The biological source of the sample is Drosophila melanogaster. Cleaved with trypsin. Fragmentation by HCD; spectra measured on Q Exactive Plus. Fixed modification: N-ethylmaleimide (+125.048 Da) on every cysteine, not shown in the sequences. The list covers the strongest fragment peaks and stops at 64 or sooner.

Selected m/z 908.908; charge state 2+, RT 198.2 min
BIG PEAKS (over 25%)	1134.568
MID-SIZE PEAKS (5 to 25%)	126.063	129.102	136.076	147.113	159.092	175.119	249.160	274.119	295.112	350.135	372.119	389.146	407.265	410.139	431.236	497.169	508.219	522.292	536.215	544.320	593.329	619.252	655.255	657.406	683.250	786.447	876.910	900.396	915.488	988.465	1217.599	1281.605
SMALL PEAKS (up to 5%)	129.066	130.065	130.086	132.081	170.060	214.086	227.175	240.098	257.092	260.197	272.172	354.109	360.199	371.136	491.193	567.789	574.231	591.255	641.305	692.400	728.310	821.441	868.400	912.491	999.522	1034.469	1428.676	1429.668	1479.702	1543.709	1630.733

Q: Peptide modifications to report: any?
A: Yes, modified as follows: oxidation on M5.

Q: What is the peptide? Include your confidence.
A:
1. WSDFM(+15.99)PESEVADFIK (99%)

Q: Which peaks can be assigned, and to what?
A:
129.102,y1-H2O
130.086,y1-NH3
147.113,y1
159.092,imm W
260.197,y2
274.119,b2
295.112,int(FM(+15.99))
350.135,int(SDF)
371.136,b3-H2O
389.146,b3
407.265,y3
410.139,int(DFM(+15.99))
497.169,int(SDFM(+15.99))
508.219,a4
522.292,y4
536.215,b4
567.789,y10(2+)
593.329,y5
619.252,b5-CH4SO
641.305,y11(2+)
655.255,a5
683.250,b5
692.400,y6
821.441,y7
876.910,precursor-CH4SO(2+)
900.396,precursor-NH3(2+)
1134.568,y10
1217.599,y11-CH4SO
1281.605,y11
1428.676,y12
1429.668,y12 iso1
1479.702,y13-CH4SO
1543.709,y13
1630.733,y14

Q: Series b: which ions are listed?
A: b2, b3, b4 and b5.

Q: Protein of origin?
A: Eukaryotic translation initiation factor 4G1, isoform B (eIF4G1, A8DZ29), residues 1726 to 1740.

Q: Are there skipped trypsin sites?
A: No missed sites.

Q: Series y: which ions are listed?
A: y1, y2, y3, y4, y5, y6, y7, y10, y11, y12, y13 and y14.